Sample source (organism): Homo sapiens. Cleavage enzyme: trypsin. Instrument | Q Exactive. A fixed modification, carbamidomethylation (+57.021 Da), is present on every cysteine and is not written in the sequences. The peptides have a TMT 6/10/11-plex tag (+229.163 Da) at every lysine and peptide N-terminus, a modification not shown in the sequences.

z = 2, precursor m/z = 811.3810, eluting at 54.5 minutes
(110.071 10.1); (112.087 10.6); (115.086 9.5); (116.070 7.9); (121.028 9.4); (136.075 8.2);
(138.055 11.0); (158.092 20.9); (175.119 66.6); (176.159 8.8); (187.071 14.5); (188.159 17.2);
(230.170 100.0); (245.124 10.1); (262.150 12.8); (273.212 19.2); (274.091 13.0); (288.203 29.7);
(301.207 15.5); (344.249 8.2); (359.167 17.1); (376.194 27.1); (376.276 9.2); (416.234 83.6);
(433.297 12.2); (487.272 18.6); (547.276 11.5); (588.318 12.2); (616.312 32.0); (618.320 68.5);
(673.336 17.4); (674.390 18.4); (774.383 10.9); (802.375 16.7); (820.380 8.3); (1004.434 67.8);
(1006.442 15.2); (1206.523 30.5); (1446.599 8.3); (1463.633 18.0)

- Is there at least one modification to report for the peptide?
  No modifications to list.

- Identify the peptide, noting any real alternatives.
  ADAEGESDLENSR, very high

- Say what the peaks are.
  175.119 [y1], 262.150 [y2], 376.194 [y3], 618.320 [y5], 820.380 [y7], 1006.442 [y9], 1206.523 [y11], 301.207 [b1], 416.234 [b2], 487.272 [b3], 616.312 [b4], 673.336 [b5], 802.375 [b6], 1004.434 [b8], 158.092 [y1-NH3], 245.124 [y2-NH3], 359.167 [y3-NH3], 273.212 [a1], 588.318 [a4], 774.383 [a6], 187.071 [int DA], 112.087 [imm. R-NH3], 230.170 [intact tag]

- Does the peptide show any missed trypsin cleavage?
  No, none.